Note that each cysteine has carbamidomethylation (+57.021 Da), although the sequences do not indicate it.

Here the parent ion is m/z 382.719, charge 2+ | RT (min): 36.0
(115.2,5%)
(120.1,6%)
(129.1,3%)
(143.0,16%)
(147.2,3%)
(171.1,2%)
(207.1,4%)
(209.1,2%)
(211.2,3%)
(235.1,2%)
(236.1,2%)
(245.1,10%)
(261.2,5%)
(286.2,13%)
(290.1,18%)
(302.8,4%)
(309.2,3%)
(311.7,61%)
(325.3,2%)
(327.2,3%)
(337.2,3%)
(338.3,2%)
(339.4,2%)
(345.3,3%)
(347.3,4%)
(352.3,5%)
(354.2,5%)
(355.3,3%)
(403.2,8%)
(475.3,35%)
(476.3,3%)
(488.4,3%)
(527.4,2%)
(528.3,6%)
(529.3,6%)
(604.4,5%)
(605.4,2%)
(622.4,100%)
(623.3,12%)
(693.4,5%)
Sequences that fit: {"AAFLTNK": 0.99}
PTMs: none
Elemental formula: C35H57N9O10
Calculated mass: 763.4228 Da
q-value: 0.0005
Protein: DUF31 domain-containing protein (mhp367, Q600T7)
Protein positions: 229-235
Organism: Mesomycoplasma hyopneumoniae
Stretches of unproven order: none
Ion assignments:
(115.2,5%) (a2)
(120.1,6%) (imm(F))
(129.1,3%) (y1-H2O)
(143.0,16%) (b2)
(147.2,3%) (y1)
(171.1,2%) (unknown)
(207.1,4%) (unknown)
(209.1,2%) (unknown)
(211.2,3%) (unknown)
(235.1,2%) (unknown)
(236.1,2%) (unknown)
(245.1,10%) (unknown)
(261.2,5%) (y2)
(286.2,13%) (unknown)
(290.1,18%) (b3)
(302.8,4%) (unknown)
(309.2,3%) (unknown)
(311.7,61%) (y5 2+)
(325.3,2%) (unknown)
(327.2,3%) (unknown)
(337.2,3%) (unknown)
(338.3,2%) (unknown)
(339.4,2%) (unknown)
(345.3,3%) (y3-NH3)
(347.3,4%) (unknown)
(352.3,5%) (unknown)
(354.2,5%) (unknown)
(355.3,3%) (unknown)
(403.2,8%) (b4)
(475.3,35%) (y4)
(476.3,3%) (unknown)
(488.4,3%) (unknown)
(527.4,2%) (unknown)
(528.3,6%) (unknown)
(529.3,6%) (unknown)
(604.4,5%) (y5-H2O)
(605.4,2%) (unknown)
(622.4,100%) (y5)
(623.3,12%) (y5 iso1)
(693.4,5%) (y6)

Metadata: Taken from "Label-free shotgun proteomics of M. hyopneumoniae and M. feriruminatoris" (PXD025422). The study covers Mesomycoplasma hyopneumoniae 232 and Mycoplasma feriruminatoris. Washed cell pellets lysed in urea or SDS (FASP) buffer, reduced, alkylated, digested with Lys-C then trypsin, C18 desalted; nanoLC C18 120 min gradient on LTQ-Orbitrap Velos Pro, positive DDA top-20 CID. Sample details: strain: 232; material: cells; medium: Hayflick medium without glucose with 0.5% sodium pyruvate; time: 48 h growth. The digestion used trypsin. The mass spectrometer used was LTQ Orbitrap Velos, with CID as the fragmentation method. Expect fragment mass errors of up to 0.5 m/z.